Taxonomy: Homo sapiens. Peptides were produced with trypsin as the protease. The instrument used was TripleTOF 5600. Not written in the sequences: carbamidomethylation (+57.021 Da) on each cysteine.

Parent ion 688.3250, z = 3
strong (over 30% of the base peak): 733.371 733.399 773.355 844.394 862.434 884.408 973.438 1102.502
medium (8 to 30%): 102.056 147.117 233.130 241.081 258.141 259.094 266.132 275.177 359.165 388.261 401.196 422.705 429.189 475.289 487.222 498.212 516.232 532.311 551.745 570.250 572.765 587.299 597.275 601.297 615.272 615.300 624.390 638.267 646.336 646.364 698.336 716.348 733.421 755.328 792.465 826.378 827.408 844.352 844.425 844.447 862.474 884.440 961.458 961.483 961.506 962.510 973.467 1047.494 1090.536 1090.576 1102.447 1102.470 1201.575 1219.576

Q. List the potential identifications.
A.
1) GHAYSVTGAEEVESNGSLQK: 98%

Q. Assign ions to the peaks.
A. 102.056 = E immonium | 241.081 = int EE-H2O | 258.141 = y2-NH3 | 259.094 = int EE | 388.261 = y3 | 401.196 = a4 | 422.705 = b9²⁺ | 429.189 = b4 | 475.289 = y4 | 487.222 = b10²⁺ | 498.212 = b5-H2O | 532.311 = y5 | 551.745 = b11²⁺ | 587.299 = a6 | 597.275 = b6-H2O | 601.297 = y11-H2O²⁺ | 615.300 = b6 | 646.364 = y6 | 698.336 = b7-H2O | 716.348 = b7 | 733.371 = y7 | 773.355 = b8 | 826.378 = b9-H2O | 844.394 = b9 | 844.425 = y8-H2O | 862.434 = y8 | 961.506 = y9 | 973.438 = b10 | 1090.536 = y10 | 1102.470 = b11 | 1201.575 = y11-H2O | 1219.576 = y11

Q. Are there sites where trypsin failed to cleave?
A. No missed sites.

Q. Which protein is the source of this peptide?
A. Calpain-2 catalytic subunit (CAPN2, P17655), residues 261 to 280.

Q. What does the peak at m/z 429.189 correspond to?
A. The peak at m/z 429.189 is assigned to b4, which represents the first 4 residues (GHAY), charge 1+.